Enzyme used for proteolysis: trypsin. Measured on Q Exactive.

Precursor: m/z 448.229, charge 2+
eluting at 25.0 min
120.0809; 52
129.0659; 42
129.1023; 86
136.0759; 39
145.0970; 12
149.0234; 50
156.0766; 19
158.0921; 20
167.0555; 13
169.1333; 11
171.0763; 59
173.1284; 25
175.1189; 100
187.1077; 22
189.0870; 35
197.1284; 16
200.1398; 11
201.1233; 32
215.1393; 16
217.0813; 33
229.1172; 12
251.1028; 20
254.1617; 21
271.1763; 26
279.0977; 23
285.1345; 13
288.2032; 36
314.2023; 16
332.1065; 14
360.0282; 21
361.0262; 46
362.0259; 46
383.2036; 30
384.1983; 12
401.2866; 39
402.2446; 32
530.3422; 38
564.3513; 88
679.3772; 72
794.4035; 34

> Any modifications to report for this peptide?
None to report.

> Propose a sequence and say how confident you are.
TDDYLLR (0.99)

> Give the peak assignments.
y1 175.1189
y4 564.3513
y5 679.3772
y3 401.2866
Y immonium 136.0759
y2 288.2032
a2 189.0870
y6 794.4035
b2 217.0813
y2-17 271.1763
internal DY 279.0977
internal DY-28 251.1028
y1-17 158.0921
b3 332.1065

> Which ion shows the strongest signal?
m/z 175.1189 is identified as y1, representing the last residue (R), charge 1+.

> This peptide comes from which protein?
Small ribosomal subunit protein eS1 (rps1, Q4WTM9, Aspergillus fumigatus), residues 130 to 136 (other genes whose proteins hold it: 3).

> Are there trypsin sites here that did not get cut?
None present.